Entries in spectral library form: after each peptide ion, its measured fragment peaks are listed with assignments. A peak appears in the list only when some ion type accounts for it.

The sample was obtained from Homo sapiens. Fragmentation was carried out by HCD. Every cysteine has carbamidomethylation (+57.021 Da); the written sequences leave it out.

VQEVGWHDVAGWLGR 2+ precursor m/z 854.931
- 110.071 | 249 "immonium H",
- 159.091 | 277 "immonium W",
- 175.119 | 245 "y1",
- 211.108 | 263 "b2-NH3",
- 228.134 | 839 "b2",
- 232.140 | 170 "y2",
- 258.108 | 225 "internal QE",
- 345.224 | 166 "y3",
- 357.177 | 900 "b3",
- 505.762 | 292 "y9++",
- 588.326 | 343 "y5",
- 627.311 | 223 "y11++",
- 659.360 | 393 "y6",
- 676.844 | 246 "y12++",
- 732.362 | 165 "y13-H2O++",
- 758.430 | 555 "y7",
- 873.458 | 730 "y8",
- 951.429 | 150 "b8",
- 1010.514 | 744 "y9",
- 1121.541 | 113 "b10",
- 1196.600 | 224 "y10",
- 1253.616 | 999 "y11",
- 1352.698 | 253 "y12",
- 1481.727 | 364 "y13"
Probability: 99%